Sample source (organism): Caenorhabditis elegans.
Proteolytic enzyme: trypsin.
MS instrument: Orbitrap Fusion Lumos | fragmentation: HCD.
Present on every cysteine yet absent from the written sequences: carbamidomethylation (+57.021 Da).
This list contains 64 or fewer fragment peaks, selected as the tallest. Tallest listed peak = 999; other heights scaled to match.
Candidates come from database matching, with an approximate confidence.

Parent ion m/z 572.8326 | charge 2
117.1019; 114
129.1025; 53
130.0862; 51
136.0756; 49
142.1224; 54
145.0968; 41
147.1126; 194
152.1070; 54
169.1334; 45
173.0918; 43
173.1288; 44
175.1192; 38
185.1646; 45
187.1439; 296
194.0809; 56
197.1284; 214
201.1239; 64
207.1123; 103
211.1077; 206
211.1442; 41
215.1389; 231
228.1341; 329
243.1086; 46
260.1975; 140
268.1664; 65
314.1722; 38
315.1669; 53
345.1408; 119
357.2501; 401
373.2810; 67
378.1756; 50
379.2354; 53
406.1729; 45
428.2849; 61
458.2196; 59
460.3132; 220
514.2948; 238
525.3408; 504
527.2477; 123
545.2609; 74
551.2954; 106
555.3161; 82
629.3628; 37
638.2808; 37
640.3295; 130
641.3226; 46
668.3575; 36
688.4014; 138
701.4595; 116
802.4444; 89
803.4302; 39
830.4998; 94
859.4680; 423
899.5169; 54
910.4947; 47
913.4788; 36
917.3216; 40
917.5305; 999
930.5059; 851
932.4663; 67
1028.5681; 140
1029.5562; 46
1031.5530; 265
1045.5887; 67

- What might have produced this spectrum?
  VQSEQISIIK (prob. 0.99)

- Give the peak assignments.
  147.1126	y1
260.1975	y2
373.2810	y3
460.3132	y4
701.4595	y6
830.4998	y7
917.5305	y8
1045.5887	y9
228.1341	b2
315.1669	b3
129.1025	y1-H2O
130.0862	y1-NH3
899.5169	y8-H2O
1028.5681	y9-NH3
514.2948	y9-H2O²⁺
211.1077	b2-NH3
345.1408	int. QSE
Probable second peptide in the scan: LTAGNYPAPLK (2+), giving b2 215.1389, y3 357.2501, y4 428.2849, y5 525.3408, y6 688.4014, y7 802.4444, y8 859.4680, y9 930.5059, y10 1031.5530